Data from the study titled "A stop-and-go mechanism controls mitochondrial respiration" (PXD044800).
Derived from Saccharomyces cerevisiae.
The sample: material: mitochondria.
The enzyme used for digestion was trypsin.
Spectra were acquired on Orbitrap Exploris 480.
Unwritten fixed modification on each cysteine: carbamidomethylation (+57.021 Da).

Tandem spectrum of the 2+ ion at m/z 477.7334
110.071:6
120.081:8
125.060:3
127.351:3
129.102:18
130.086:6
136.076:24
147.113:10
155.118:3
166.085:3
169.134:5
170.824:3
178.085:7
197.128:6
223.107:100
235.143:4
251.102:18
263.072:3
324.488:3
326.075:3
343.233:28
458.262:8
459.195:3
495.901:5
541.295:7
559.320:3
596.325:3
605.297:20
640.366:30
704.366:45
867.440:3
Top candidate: SYVM[Oxidation]DPVK, 99%
Modifications: oxidation on M4
Molecular formula: C42H67N9O14S
Calculated mass: 953.4528 Da
Precursor mass error: -0.6 ppm
Share of listed intensity explained: 85%
Cleavages seen: 5 of 7
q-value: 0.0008
From protein: Probable 2-methylcitrate dehydratase (PDH1, Q12428)
Protein positions: 105-112
Fragment ions:
  147.113 y1
  343.233 y3
  458.262 y4
  605.297 y5
  704.366 y6
  251.102 b2
  129.102 y1-H2O
  130.086 y1-NH3
  541.295 y5-CH4SO
  640.366 y6-CH4SO
  223.107 a2
  169.134 int(PV-CO)
  197.128 int(PV)
  263.072 int(M[Oxidation]D)
  459.195 int(VM[Oxidation]DP)
  136.076 immonium Y